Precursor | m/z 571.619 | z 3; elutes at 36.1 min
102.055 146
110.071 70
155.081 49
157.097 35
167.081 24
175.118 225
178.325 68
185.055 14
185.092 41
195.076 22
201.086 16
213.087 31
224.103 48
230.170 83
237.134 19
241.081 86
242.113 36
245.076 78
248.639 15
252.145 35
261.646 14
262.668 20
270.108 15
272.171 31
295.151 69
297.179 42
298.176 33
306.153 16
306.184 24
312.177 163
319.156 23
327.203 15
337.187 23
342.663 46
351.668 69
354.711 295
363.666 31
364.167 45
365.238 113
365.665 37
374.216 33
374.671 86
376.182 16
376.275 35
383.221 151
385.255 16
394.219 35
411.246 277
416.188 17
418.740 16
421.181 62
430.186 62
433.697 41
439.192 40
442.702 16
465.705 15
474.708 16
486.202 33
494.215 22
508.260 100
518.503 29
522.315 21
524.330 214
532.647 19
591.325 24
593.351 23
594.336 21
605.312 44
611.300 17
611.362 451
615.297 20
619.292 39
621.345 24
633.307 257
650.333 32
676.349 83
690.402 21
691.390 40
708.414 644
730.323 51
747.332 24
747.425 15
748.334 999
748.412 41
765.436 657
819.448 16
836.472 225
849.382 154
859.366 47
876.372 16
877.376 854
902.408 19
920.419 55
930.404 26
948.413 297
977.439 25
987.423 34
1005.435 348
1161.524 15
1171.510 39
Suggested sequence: (tmt)-Q(-nh3)EYDEAGPSIVHR
Match confidence: 70%
Competing matches: -
Ions assigned: 102.055 = imm. E, 110.071 = imm. H, 155.081 = internal GP, 157.097 = internal PS-CO, 167.081 = internal PS-H2O, 175.118 = y1, 185.092 = internal PS, 201.086 = internal EA, 224.103 = internal GPS-H2O, 230.170 = whole tag, 237.134 = internal VH, 242.113 = internal GPS, 245.076 = internal DE, 262.668 = y4²⁺, 295.151 = y2-NH3, 297.179 = y5-H2O²⁺, 298.176 = internal PSI, 306.184 = y5²⁺, 312.177 = y2, 354.711 = y6²⁺, 374.216 = y7-H2O²⁺, 383.221 = y7²⁺, 394.219 = y3-NH3, 411.246 = y3, 418.740 = y8²⁺, 524.330 = y4, 593.351 = y5-H2O, 594.336 = y5-NH3, 605.312 = a3, 611.362 = y5, 615.297 = b3-H2O, 633.307 = b3, 690.402 = y6-H2O, 691.390 = y6-NH3, 708.414 = y6, 730.323 = b4-H2O, 747.425 = y7-H2O, 748.334 = b4, 748.412 = y7-NH3, 765.436 = y7, 819.448 = y8-NH3, 836.472 = y8, 849.382 = a5, 859.366 = b5-H2O, 877.376 = b5, 920.419 = a6, 930.404 = b6-H2O, 948.413 = b6, 977.439 = a7, 987.423 = b7-H2O, 1005.435 = b7, 1171.510 = b9-H2O

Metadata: Sample source (organism): Mus musculus. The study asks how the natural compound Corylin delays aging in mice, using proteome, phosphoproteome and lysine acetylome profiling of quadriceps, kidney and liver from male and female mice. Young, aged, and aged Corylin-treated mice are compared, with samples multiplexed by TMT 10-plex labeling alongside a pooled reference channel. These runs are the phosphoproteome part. The digesting enzyme was trypsin. Instrument = Orbitrap Fusion Lumos.